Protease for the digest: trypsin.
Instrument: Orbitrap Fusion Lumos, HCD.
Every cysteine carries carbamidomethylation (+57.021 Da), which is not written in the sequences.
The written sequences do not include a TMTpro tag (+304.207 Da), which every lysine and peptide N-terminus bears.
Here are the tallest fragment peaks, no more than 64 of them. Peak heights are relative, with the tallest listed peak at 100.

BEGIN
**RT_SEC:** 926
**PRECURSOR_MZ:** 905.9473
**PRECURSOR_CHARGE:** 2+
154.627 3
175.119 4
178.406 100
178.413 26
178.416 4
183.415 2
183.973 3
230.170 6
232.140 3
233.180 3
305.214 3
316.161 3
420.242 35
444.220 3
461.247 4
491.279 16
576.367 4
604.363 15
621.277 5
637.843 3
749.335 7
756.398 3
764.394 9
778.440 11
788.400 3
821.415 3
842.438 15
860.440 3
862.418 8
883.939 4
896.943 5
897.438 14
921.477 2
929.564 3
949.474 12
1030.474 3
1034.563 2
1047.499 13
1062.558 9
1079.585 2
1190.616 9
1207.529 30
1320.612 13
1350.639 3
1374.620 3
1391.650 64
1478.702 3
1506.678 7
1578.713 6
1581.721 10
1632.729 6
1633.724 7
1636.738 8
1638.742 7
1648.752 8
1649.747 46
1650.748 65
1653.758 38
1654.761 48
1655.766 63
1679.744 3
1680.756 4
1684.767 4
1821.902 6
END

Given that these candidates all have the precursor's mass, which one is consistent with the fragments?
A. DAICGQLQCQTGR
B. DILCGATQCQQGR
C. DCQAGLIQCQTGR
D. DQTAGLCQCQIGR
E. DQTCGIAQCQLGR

A = DAICGQLQCQTGR. The matched b and y ions number 20 for A, 4 for B, 13 for C, 4 for D and 4 for E.

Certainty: near certain
Identified fragments:
y1 175.12
y2 232.14
y4 461.25
y5 621.28
y6 749.34
y7 862.42
y9 1047.50
y10 1207.53
y11 1320.61
y12 1391.65
b1 420.24
b2 491.28
b3 604.36
b4 764.39
b5 821.42
b6 949.47
b7 1062.56
b8 1190.62
b9 1350.64
b10 1478.70
y3-NH3 316.16
y4-NH3 444.22
y9-NH3 1030.47
y12-NH3 1374.62
a3 576.37
a6 921.48
a7 1034.56
p-H2O++ 896.94
p-NH3++ 897.44
intact tag 305.21